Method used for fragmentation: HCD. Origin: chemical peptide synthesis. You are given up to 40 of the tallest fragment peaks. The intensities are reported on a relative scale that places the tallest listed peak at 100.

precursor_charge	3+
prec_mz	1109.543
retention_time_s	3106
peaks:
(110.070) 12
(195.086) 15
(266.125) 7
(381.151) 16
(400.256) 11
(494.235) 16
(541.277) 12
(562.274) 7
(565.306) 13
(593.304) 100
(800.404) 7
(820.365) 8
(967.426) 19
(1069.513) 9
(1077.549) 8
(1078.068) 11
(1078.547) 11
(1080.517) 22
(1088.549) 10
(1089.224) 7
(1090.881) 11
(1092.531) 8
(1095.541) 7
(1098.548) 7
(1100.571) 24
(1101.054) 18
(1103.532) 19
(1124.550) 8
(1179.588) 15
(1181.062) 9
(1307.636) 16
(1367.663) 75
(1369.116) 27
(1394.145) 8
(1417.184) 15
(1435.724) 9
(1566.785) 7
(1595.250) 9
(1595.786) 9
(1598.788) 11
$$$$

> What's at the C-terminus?
Arginine (R).

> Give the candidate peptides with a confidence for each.
- HGADLVPIYSFGENEVYKQVIFEEGSWGR [99%]

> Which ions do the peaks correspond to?
593.304 → b6
1367.663 → y23(2+)
1080.517 → y9
1103.532 → p-H2O(3+)
967.426 → y8
381.151 → b4
494.235 → b5
1307.636 → y11
195.086 → b2
1179.588 → y10
1417.184 → y24(2+)
565.306 → a6
110.070 → imm. H
1598.788 → y13
1595.250 → y28(2+)
1181.062 → y20(2+)
1435.724 → y12
820.365 → y7
266.125 → b3
562.274 → y5
1566.785 → y27(2+)

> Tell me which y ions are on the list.
y5, y7, y8, y9, y10, y11, y12, y13, y20, y23, y24, y27 and y28.